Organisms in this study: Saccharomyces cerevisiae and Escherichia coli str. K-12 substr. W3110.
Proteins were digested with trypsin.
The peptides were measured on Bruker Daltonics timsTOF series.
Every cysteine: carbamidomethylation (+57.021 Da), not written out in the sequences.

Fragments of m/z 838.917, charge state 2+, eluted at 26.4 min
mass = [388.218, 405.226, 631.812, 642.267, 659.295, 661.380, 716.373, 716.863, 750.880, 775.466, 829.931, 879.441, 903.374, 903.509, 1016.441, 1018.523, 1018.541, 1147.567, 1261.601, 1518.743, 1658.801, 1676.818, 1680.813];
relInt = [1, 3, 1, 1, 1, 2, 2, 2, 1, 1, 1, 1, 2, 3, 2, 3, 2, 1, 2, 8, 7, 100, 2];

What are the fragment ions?
405.226 y3 +MVR, 661.380 y5 +QK, 903.509 y7 +EI, 1018.541 y8 +D, 1147.567 y9 +E, 1261.601 y10 +N, 716.373 y12(2+) +GL, 1518.743 y13 +S, 659.295 b7, 903.374 b9 +DE, 1016.441 b10 +I, 750.880 y13-H2O(2+), 642.267 b7-NH3, 1676.818 precursor

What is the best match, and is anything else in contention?
ASSGLNEDEIQKMVR (0.99)

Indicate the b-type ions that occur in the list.
b7, b9 and b10.

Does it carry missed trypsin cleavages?
1; cleavage was missed after K12.

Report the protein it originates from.
Chaperone protein DnaK (dnaK, P0A6Z0, Escherichia coli), residues 503 to 517.